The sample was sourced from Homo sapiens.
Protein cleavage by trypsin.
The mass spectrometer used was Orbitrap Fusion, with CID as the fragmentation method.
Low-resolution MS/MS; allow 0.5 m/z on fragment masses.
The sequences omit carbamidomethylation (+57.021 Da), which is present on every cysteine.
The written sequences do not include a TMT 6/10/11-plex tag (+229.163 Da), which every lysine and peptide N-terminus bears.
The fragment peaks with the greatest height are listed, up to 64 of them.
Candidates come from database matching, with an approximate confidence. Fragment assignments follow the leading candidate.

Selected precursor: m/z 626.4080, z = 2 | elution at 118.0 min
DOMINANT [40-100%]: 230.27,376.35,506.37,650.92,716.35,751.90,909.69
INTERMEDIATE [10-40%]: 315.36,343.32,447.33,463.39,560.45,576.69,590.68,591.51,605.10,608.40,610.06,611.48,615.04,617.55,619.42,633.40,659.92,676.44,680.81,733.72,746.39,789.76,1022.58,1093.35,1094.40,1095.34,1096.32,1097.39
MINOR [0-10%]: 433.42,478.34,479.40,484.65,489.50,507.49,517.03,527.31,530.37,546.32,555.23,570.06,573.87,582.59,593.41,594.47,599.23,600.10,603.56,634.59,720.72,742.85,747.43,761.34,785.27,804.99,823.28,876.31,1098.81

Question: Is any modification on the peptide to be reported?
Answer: No, none.

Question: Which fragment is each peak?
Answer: 376.35: y(1), 463.39: y(2), 576.69: y(3), 633.40: y(4), 746.39: y(5), 909.69: y(6), 343.32: b(1), 506.37: b(2), 619.42: b(3), 676.44: b(4), 789.76: b(5), 315.36: a(1), 478.34: a(2), 617.55: prec-18(2+), 507.49: b(2) 13C, 634.59: y(4) 13C, 747.43: y(5) 13C

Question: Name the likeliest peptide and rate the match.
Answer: IYLGLSK
Confidence in the match: 99%
Other contenders: nothing close

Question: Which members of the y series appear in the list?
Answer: y1, y2, y3, y4, y5 and y6.